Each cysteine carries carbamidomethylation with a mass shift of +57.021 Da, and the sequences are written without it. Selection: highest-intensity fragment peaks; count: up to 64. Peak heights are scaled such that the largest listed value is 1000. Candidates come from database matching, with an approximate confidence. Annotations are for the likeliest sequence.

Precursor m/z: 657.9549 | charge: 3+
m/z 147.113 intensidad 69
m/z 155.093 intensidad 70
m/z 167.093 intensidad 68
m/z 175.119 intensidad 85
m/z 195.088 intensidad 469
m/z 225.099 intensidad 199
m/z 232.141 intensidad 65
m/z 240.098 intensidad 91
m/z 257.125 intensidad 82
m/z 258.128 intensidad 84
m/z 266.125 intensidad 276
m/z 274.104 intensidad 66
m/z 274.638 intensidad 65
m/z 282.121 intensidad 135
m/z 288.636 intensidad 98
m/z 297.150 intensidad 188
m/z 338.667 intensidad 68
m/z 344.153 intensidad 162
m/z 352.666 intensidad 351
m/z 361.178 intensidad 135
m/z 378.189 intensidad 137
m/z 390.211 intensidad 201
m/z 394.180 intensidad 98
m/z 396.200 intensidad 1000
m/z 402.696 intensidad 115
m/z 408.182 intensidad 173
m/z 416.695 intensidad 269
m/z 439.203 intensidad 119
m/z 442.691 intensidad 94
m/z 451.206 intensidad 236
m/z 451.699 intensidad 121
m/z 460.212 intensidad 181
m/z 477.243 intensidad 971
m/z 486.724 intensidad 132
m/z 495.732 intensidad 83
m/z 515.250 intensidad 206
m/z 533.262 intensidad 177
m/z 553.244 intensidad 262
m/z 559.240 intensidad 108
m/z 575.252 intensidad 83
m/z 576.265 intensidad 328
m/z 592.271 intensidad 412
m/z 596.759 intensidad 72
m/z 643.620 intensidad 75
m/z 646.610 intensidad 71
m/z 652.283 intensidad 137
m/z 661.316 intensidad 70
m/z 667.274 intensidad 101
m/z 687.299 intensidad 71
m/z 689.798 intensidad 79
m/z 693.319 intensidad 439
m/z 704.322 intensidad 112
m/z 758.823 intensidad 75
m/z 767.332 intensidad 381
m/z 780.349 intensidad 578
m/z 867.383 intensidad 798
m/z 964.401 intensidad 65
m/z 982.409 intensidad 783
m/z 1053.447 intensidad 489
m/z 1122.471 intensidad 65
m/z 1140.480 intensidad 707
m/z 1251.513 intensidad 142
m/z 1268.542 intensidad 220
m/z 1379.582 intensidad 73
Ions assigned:
* 167.093 = a2
* 175.119 = y1
* 195.088 = b2
* 232.141 = y2
* 257.125 = int. QQ
* 266.125 = int. HQ
* 274.104 = int. SAD
* 282.121 = b3
* 288.636 = b5^2
* 344.153 = b6-NH3^2
* 352.666 = b6^2
* 390.211 = y4
* 408.182 = b7-NH3^2
* 416.695 = b7^2
* 439.203 = b4
* 451.206 = b8-H2O^2
* 451.699 = b8-NH3^2
* 460.212 = b8^2
* 477.243 = y5
* 486.724 = b9-H2O^2
* 495.732 = b9^2
* 553.244 = b10^2
* 559.240 = b5-NH3
* 576.265 = b5
* 592.271 = y6
* 596.759 = b11^2
* 652.283 = precursor-NH3^3
* 687.299 = b6-NH3
* 689.798 = y14-H2O^2
* 693.319 = y7
* 704.322 = b6
* 758.823 = y15-NH3^2
* 767.332 = y15^2
* 780.349 = y8
* 867.383 = y9
* 964.401 = y10-H2O
* 982.409 = y10
* 1053.447 = y11
* 1122.471 = y12-H2O
* 1140.480 = y12
* 1251.513 = y13-NH3
* 1268.542 = y13
* 1379.582 = y14-NH3
Leading candidate: HGSR[Deamidated]HQQSADSSTDSGTGR (confidence 90%)
Modified residues: citrullination on R4 | Chemical formula: C74H118N30O34 | Theoretical neutral mass: 1970.8427 Da | Precursor error: +0.1 ppm | Protein: Filaggrin (FLG, P20930) | Taxon: Homo sapiens | Neutral mass: 1970.843 Da

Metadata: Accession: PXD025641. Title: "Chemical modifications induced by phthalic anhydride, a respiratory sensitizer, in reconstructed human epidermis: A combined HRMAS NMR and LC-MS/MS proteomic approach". organism=Homo sapiens. Proteolytic enzyme: trypsin. Acquired on Q Exactive HF.